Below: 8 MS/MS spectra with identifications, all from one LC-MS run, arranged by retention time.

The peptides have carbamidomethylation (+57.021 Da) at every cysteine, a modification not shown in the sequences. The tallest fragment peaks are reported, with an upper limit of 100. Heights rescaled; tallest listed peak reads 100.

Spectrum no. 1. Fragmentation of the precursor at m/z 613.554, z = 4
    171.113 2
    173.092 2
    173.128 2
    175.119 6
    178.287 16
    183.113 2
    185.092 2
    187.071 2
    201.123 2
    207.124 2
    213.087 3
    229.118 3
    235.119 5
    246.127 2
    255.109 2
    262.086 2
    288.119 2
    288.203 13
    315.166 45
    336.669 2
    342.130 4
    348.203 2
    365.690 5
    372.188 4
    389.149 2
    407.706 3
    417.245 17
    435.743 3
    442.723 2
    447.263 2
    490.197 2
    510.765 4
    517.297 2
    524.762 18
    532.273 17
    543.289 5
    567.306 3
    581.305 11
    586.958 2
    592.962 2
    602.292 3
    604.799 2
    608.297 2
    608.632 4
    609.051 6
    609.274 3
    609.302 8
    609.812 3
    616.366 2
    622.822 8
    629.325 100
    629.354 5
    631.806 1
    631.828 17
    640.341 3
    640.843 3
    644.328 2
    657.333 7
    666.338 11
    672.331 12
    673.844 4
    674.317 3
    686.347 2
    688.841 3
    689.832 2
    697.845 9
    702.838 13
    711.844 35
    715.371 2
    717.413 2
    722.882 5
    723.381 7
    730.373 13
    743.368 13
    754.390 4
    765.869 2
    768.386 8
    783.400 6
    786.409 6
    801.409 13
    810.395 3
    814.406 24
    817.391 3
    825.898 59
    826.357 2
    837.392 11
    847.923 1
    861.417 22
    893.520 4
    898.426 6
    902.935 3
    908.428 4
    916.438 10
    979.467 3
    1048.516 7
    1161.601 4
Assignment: DRTGLEAAPHLTCIDATPDELR, near certain, 99%
Modified residues: only the fixed ones | Share of listed intensity explained: 79% | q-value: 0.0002 | Measured neutral mass: 2450.187 Da
Peak identities:
* 171.113 = internal-GL
* 173.092 = internal-AT
* 175.119 = y(1)
* 185.092 = internal-PD-CO
* 187.071 = internal-DA
* 201.123 = internal-ID-CO
* 207.124 = internal-PH-CO
* 213.087 = internal-PD
* 229.118 = internal-ID
* 235.119 = internal-PH
* 255.109 = b(2)-NH3
* 262.086 = internal-TC
* 288.119 = internal-DAT
* 288.203 = y(2)
* 315.166 = y(5)^2
* 336.669 = b(6)^2
* 342.130 = internal-PDE
* 348.203 = internal-PHL
* 365.690 = y(6)^2
* 372.188 = b(7)^2
* 389.149 = internal-CID
* 407.706 = b(8)^2
* 417.245 = y(3)
* 490.197 = internal-TCID
* 524.762 = b(10)^2
* 532.273 = y(4)
* 543.289 = b(5)
* 581.305 = b(11)^2
* 608.297 = b(17)^3
* 608.632 = b(17)^3 13C
* 609.051 = p-H2O^4
* 609.302 = p-NH3^4
* 622.822 = b(12)-H2O^2
* 629.325 = y(5)
* 631.828 = b(12)^2
* 672.331 = b(6)
* 702.838 = b(13)-H2O^2
* 711.844 = b(13)^2
* 715.371 = a(7)
* 730.373 = y(6)
* 743.368 = b(7)
* 768.386 = b(14)^2
* 783.400 = y(7)-H2O
* 786.409 = a(8)
* 801.409 = y(7)
* 810.395 = y(14)-H2O^2
* 814.406 = b(8)
* 817.391 = b(15)-NH3^2
* 825.898 = b(15)^2
* 861.417 = b(16)^2
* 898.426 = y(8)-H2O
* 902.935 = b(17)-H2O^2
* 916.438 = y(8)
* 1048.516 = b(10)
* 1161.601 = b(11)

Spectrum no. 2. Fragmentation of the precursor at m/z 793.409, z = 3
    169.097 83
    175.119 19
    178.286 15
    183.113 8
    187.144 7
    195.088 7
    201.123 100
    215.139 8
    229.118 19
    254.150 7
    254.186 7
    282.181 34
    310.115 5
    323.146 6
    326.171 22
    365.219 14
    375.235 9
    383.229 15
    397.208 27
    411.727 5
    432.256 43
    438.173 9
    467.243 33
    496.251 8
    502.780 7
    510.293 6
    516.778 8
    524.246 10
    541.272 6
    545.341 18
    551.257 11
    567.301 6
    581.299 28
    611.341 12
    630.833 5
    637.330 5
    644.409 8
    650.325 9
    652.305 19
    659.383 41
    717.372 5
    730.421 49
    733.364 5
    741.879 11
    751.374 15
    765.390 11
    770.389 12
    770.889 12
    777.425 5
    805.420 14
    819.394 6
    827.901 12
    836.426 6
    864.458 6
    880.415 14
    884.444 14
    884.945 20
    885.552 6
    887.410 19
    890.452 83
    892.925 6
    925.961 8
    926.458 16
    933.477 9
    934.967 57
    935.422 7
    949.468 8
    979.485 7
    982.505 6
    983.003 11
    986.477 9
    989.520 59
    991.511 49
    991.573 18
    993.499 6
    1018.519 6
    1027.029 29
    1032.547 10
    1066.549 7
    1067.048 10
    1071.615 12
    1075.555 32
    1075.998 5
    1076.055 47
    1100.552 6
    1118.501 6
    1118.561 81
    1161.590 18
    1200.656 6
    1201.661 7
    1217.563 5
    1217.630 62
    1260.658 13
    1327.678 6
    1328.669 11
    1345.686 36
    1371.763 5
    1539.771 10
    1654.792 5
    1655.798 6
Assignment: DLPAITLDGHQVEVCANIGTVR, near certain, 99%
Modified residues: only the fixed ones | Share of listed intensity explained: 77% | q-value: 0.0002 | Measured neutral mass: 2377.205 Da
Peak identities:
* 169.097 = internal-PA
* 175.119 = y(1)
* 187.144 = internal-IT-CO
* 195.088 = internal-GH
* 201.123 = a(2)
* 215.139 = internal-IT
* 229.118 = b(2)
* 282.181 = internal-LPA
* 310.115 = internal-DGH
* 323.146 = internal-GHQ
* 326.171 = b(3)
* 375.235 = y(3)
* 383.229 = internal-PAIT
* 397.208 = b(4)
* 432.256 = y(4)
* 438.173 = internal-DGHQ
* 510.293 = b(5)
* 545.341 = y(5)
* 581.299 = b(11)^2
* 611.341 = b(6)
* 630.833 = b(12)^2
* 659.383 = y(6)
* 717.372 = y(20)^3
* 730.421 = y(7)
* 733.364 = y(13)-NH3^2
* 741.879 = y(13)^2
* 770.389 = y(14)^2
* 770.889 = y(14)^2 13C
* 819.394 = y(15)-NH3^2
* 827.901 = y(15)^2
* 884.444 = y(16)^2
* 884.945 = y(16)^2 13C
* 890.452 = y(8)
* 925.961 = y(17)-H2O^2
* 926.458 = y(17)-NH3^2
* 934.967 = y(17)^2
* 982.505 = y(18)-H2O^2
* 983.003 = y(18)-NH3^2
* 989.520 = y(9)
* 991.511 = y(18)^2
* 993.499 = b(19)-H2O^2
* 1018.519 = y(19)-NH3^2
* 1027.029 = y(19)^2
* 1066.549 = y(20)-H2O^2
* 1067.048 = y(20)-NH3^2
* 1075.555 = y(20)^2
* 1076.055 = y(20)^2 13C
* 1100.552 = y(10)-H2O
* 1118.561 = y(10)
* 1161.590 = b(11)
* 1217.630 = y(11)
* 1260.658 = b(12)
* 1327.678 = y(12)-H2O
* 1328.669 = y(12)-NH3
* 1345.686 = y(12)
* 1539.771 = y(14)
* 1654.792 = y(15)
* 1655.798 = y(15) 13C

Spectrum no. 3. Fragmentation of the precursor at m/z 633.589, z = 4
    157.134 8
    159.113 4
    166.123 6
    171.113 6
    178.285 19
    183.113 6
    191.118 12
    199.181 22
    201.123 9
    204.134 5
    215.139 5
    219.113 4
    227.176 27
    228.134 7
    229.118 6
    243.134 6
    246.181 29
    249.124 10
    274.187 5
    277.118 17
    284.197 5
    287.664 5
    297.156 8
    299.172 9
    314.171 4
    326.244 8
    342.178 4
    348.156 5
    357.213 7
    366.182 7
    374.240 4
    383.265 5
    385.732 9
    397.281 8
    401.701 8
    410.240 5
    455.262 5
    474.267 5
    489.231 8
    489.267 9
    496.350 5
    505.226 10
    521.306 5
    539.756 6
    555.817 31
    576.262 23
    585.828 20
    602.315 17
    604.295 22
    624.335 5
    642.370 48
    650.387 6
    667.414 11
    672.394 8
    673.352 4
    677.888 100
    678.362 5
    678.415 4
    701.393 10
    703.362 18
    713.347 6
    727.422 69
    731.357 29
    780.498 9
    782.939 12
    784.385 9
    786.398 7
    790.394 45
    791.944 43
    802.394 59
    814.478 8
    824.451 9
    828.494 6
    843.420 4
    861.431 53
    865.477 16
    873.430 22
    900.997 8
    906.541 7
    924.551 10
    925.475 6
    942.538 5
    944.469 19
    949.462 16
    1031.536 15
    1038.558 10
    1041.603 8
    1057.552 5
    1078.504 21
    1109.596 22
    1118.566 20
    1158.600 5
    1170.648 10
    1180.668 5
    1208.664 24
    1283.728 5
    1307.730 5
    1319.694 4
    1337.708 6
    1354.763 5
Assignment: SGKSELEAFEVALENVRPTVEVK, near certain, 99%
Modified residues: none | Share of listed intensity explained: 52% | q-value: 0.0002 | Measured neutral mass: 2530.327 Da
Peak identities:
* 171.113 = internal-VA
* 183.113 = internal-TV-H2O
* 191.118 = internal-AF-CO
* 201.123 = internal-TV
* 215.139 = internal-EL-CO
* 219.113 = internal-AF
* 229.118 = internal-EV
* 243.134 = internal-EL
* 246.181 = y(2)
* 249.124 = internal-FE-CO
* 277.118 = internal-FE
* 284.197 = internal-VAL
* 314.171 = internal-LEA
* 342.178 = b(4)-H2O
* 348.156 = internal-EAF
* 357.213 = y(3)-H2O
* 366.182 = b(7)^2
* 401.701 = b(8)^2
* 489.231 = b(5)
* 521.306 = y(9)^2
* 539.756 = b(10)^2
* 585.828 = y(10)^2
* 602.315 = b(6)
* 642.370 = y(11)^2
* 672.394 = y(6)
* 677.888 = y(12)^2
* 703.362 = a(7)
* 713.347 = b(7)-H2O
* 727.422 = y(13)^2
* 731.357 = b(7)
* 782.939 = y(14)-H2O^2
* 784.385 = b(8)-H2O
* 791.944 = y(14)^2
* 802.394 = b(8)
* 828.494 = y(7)
* 843.420 = b(16)-H2O^2
* 865.477 = y(15)^2
* 900.997 = y(16)^2
* 949.462 = b(9)
* 1041.603 = y(9)
* 1078.504 = b(10)
* 1170.648 = y(10)
* 1283.728 = y(11)
* 1354.763 = y(12)

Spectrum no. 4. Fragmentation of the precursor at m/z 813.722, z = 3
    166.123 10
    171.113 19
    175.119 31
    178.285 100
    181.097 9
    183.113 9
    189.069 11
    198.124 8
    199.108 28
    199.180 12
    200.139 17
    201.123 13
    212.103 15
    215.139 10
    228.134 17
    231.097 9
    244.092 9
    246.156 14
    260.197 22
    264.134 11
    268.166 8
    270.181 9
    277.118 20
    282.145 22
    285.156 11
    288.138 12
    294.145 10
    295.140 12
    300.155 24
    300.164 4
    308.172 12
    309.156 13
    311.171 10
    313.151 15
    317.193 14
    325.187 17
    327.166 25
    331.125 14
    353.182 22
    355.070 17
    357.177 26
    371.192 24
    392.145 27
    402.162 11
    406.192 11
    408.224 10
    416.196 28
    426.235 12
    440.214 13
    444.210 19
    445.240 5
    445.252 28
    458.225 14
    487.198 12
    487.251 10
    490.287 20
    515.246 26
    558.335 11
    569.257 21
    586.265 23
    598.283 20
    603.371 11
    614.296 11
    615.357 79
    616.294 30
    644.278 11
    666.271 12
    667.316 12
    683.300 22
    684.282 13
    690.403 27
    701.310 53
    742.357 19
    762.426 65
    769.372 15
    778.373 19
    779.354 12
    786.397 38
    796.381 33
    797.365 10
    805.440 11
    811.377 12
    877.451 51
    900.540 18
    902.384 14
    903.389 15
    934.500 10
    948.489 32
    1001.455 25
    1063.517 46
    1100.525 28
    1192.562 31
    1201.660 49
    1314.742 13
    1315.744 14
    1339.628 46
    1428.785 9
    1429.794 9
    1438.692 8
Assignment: MGVQPTQCVVFEDADFGIQAAR, near certain, 99%
Modified residues: only the fixed ones | Share of listed intensity explained: 39% | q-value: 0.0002 | Measured neutral mass: 2438.144 Da
Peak identities:
* 175.119 = y(1)
* 189.069 = b(2)
* 246.156 = y(2)
* 285.156 = internal-GVQ
* 288.138 = b(3)
* 300.164 = y(3)-NH3
* 309.156 = internal-QPT-H2O
* 317.193 = y(3)
* 325.187 = internal-VQP
* 327.166 = internal-QPT
* 392.145 = internal-FED
* 416.196 = b(4)
* 426.235 = internal-VQPT
* 445.252 = y(4)
* 487.198 = internal-PTQC
* 558.335 = y(5)
* 586.265 = internal-PTQCV
* 614.296 = b(6)
* 615.357 = y(6)
* 742.357 = b(7)
* 762.426 = y(7)
* 877.451 = y(8)
* 902.384 = b(8)
* 903.389 = b(8) 13C
* 948.489 = y(9)
* 1001.455 = b(9)
* 1063.517 = y(10)
* 1100.525 = b(10)
* 1192.562 = y(11)
* 1339.628 = y(12)
* 1438.692 = y(13)

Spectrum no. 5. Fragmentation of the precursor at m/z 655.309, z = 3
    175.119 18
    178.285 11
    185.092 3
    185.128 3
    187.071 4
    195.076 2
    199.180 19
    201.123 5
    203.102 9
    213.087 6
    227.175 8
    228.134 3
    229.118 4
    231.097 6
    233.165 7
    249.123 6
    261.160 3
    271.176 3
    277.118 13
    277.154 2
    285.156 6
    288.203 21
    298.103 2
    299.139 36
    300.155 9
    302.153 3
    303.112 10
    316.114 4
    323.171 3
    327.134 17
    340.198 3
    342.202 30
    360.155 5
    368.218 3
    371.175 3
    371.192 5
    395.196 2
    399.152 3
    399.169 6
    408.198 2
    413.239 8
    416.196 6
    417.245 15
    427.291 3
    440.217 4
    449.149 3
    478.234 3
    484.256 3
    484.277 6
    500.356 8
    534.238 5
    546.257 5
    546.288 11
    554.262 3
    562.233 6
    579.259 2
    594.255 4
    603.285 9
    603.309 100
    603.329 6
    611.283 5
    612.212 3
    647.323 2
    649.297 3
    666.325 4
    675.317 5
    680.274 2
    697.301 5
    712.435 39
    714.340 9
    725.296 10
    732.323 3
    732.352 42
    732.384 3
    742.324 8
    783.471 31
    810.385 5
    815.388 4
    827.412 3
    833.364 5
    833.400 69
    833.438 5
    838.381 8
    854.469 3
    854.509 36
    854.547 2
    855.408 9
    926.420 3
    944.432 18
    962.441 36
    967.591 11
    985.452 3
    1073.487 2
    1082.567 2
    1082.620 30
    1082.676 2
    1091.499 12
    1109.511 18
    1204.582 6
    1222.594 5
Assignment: YYLNGMLFETEGEELR, near certain, 99%
Modified residues: none | Share of listed intensity explained: 61% | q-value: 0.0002 | Measured neutral mass: 1962.905 Da
Peak identities:
* 175.119 = y(1)
* 187.071 = internal-EG
* 203.102 = internal-ET-CO
* 213.087 = internal-ET-H2O
* 228.134 = internal-LN
* 231.097 = internal-ET
* 233.165 = internal-LF-CO
* 249.123 = internal-FE-CO
* 261.160 = internal-LF
* 271.176 = y(2)-NH3
* 277.118 = internal-FE
* 277.154 = internal-YL
* 285.156 = internal-LNG
* 288.203 = y(2)
* 298.103 = internal-EGE-H2O
* 299.139 = a(2)
* 302.153 = internal-GML
* 303.112 = internal-NGM
* 316.114 = internal-EGE
* 327.134 = b(2)
* 408.198 = y(7)-H2O^2
* 416.196 = internal-LNGM
* 417.245 = y(3)
* 440.217 = b(3)
* 546.257 = y(9)-H2O^2
* 546.288 = y(4)
* 554.262 = b(4)
* 594.255 = b(5)-NH3
* 603.285 = y(10)-NH3^2
* 603.309 = y(5)
* 611.283 = b(5)
* 714.340 = y(6)-H2O
* 725.296 = b(6)-NH3
* 732.352 = y(6)
* 742.324 = b(6)
* 810.385 = y(14)-H2O^2
* 815.388 = y(7)-H2O
* 827.412 = a(7)
* 833.400 = y(7)
* 838.381 = b(7)-NH3
* 855.408 = b(7)
* 944.432 = y(8)-H2O
* 962.441 = y(8)
* 985.452 = b(8)-NH3
* 1091.499 = y(9)-H2O
* 1109.511 = y(9)
* 1204.582 = y(10)-H2O
* 1222.594 = y(10)

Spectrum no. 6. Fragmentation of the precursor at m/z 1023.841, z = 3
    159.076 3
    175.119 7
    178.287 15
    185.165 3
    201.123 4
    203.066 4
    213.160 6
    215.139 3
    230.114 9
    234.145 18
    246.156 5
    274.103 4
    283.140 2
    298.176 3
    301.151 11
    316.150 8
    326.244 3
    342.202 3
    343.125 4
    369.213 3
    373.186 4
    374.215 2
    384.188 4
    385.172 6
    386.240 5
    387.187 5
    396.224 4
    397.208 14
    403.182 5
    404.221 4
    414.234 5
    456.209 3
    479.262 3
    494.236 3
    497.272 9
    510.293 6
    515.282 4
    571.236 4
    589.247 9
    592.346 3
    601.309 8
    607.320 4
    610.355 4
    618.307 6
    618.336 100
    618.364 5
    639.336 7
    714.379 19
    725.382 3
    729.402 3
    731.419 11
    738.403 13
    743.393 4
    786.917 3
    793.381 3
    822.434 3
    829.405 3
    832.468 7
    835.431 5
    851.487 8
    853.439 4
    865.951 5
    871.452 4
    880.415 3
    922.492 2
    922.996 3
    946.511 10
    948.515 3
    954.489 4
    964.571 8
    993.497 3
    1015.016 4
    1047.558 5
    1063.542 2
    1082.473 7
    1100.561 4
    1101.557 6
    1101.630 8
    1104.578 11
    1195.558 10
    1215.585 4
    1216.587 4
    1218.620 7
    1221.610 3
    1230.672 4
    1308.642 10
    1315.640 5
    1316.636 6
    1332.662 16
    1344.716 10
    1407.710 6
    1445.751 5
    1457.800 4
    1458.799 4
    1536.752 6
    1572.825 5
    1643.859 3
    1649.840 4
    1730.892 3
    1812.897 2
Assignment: TGAALTLDGATFSSETTLNNGTNTIPFQAR, near certain, 99%
Modified residues: none | Share of listed intensity explained: 48% | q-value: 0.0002 | Measured neutral mass: 3068.501 Da
Peak identities:
* 159.076 = b(2)
* 175.119 = y(1)
* 215.139 = internal-LT
* 230.114 = b(3)
* 246.156 = y(2)
* 283.140 = b(4)-H2O
* 301.151 = b(4)
* 373.186 = internal-PFQ
* 374.215 = y(3)
* 386.240 = a(5)
* 387.187 = internal-TLDG
* 396.224 = b(5)-H2O
* 414.234 = b(5)
* 497.272 = b(6)-H2O
* 515.282 = b(6)
* 601.309 = y(5)-NH3
* 610.355 = b(7)-H2O
* 618.336 = y(5)
* 714.379 = y(13)-H2O^2
* 725.382 = b(8)-H2O
* 731.419 = y(6)
* 743.393 = b(8)
* 832.468 = y(7)
* 853.439 = b(10)-H2O
* 871.452 = b(10)
* 946.511 = y(8)
* 954.489 = b(11)-H2O
* 1047.558 = y(9)
* 1101.557 = b(12)-H2O
* 1104.578 = y(10)
* 1218.620 = y(11)
* 1315.640 = y(12)-NH3
* 1316.636 = y(12)-NH3 13C
* 1332.662 = y(12)
* 1445.751 = y(13)

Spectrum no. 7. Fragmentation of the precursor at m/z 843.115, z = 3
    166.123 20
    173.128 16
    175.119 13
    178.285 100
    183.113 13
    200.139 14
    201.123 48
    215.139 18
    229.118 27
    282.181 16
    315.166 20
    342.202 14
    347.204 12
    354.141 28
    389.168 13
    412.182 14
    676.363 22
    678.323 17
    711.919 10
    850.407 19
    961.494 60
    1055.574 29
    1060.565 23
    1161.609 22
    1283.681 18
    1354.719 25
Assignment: SINLLEQPEAGTITVGDITIDTAR, very likely, 90%
Modified residues: none | Share of listed intensity explained: 39% | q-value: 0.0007 | Measured neutral mass: 2526.323 Da
Peak identities:
* 173.128 = a(2)
* 175.119 = y(1)
* 183.113 = b(2)-H2O
* 201.123 = b(2)
* 315.166 = b(3)
* 347.204 = y(3)
* 676.363 = y(6)
* 961.494 = y(9)
* 1060.565 = y(10)
* 1161.609 = y(11)

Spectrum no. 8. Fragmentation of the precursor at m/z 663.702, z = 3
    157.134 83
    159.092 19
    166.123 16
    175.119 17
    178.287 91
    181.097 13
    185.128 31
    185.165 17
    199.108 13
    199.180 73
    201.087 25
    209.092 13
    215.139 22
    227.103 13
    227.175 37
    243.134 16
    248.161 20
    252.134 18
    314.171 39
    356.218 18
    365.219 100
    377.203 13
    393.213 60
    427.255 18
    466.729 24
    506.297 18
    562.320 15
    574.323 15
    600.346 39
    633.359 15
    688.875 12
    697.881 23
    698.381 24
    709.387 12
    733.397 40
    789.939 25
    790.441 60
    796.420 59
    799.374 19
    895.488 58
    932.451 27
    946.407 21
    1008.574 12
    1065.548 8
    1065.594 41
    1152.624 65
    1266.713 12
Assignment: EPAILAEISGIVSFGKETK, near certain, 99%
Modified residues: none | Share of listed intensity explained: 43% | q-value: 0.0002 | Measured neutral mass: 1988.084 Da
Peak identities:
* 199.108 = a(2)
* 209.092 = b(2)-H2O
* 227.103 = b(2)
* 248.161 = y(2)
* 314.171 = internal-LAE
* 377.203 = y(3)
* 393.213 = b(4)-H2O
* 427.255 = internal-ILAE
* 506.297 = b(5)-H2O
* 562.320 = y(5)
* 633.359 = y(12)^2
* 688.875 = y(13)-H2O^2
* 697.881 = y(13)^2
* 698.381 = y(13)^2 13C
* 709.387 = y(6)
* 733.397 = y(14)^2
* 789.939 = y(15)^2
* 796.420 = y(7)
* 895.488 = y(8)
* 1008.574 = y(9)
* 1065.594 = y(10)
* 1152.624 = y(11)

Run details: Species of origin: Escherichia coli. Anti-FLAG pulldown with TEV elution; sulfo-SDA crosslinking (50-1000 µM) with UV stimulation at 365 nm; LysC/trypsin digestion; Superdex peptide SEC fractionation; nanoLC on 50 cm EASY-Spray C18; Orbitrap Fusion Lumos DDA with HCD; xiSEARCH. The sample: run type: fraction series; strain: K12; material: affinity pull-down eluate from cell lysate; genotype: SPA-tagged nusG; treatment: anti-FLAG pull-down, bait NusG; extract: sulfo-SDA crosslinked tryptic peptides, peptide size exclusion fraction; fraction: SEC fraction 08. The digest was prepared with trypsin. The instrument in this experiment was Orbitrap Fusion Lumos.